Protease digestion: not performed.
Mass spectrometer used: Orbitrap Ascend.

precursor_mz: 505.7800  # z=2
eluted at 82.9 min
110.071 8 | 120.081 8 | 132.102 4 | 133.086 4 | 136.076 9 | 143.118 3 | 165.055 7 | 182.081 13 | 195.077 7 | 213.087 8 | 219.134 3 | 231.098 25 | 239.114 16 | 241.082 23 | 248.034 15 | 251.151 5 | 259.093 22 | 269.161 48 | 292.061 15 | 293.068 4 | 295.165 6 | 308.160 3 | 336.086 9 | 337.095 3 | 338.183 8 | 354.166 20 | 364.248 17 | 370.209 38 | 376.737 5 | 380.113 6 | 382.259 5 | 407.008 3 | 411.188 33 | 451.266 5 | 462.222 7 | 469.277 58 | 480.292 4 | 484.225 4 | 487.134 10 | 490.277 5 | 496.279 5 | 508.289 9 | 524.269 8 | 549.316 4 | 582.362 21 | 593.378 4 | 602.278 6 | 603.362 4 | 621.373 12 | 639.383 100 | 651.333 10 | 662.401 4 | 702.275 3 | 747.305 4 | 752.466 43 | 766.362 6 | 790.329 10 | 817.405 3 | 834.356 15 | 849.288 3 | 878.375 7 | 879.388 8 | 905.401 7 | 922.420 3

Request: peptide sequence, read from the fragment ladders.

Precursor neutral mass is 1009.545 Da (m/z 505.7800, charge state 2+).

We read the y series from the C-terminus, starting from water plus a proton (19.018):
y1 132.102: +113.084 = L/I
y2 269.161: +137.059 = H
y3 370.209: +101.048 = T
y4 469.277: +99.068 = V
y5 582.362: +113.085 = L/I
y6 639.383: +57.021 = G
y7 752.466: +113.083 = L/I
The gap from the last y ion to the whole peptide (MH+) is 258.09, which corresponds to possibly E + E

Sequence with mass gaps: (258.09 Da)LGLVTHL. I and L are not distinguished.

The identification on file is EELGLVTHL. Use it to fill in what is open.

The gap of 258.09 is EE, calculated 258.085.
Its calculated mass is 1009.544 Da, and the precursor gives 1009.545.

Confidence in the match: 0.99
Marked peaks: 132.102 = y1, 269.161 = y2, 370.209 = y3, 469.277 = y4, 582.362 = y5, 639.383 = y6, 752.466 = y7, 376.737 = y7++, 259.093 = b2, 251.151 = y2-H2O, 451.266 = y4-H2O, 621.373 = y6-H2O, 241.082 = b2-H2O, 354.166 = b3-H2O, 411.188 = b4-H2O, 524.269 = b5-H2O, 231.098 = a2, 239.114 = int TH, 338.183 = int VTH, 110.071 = immonium H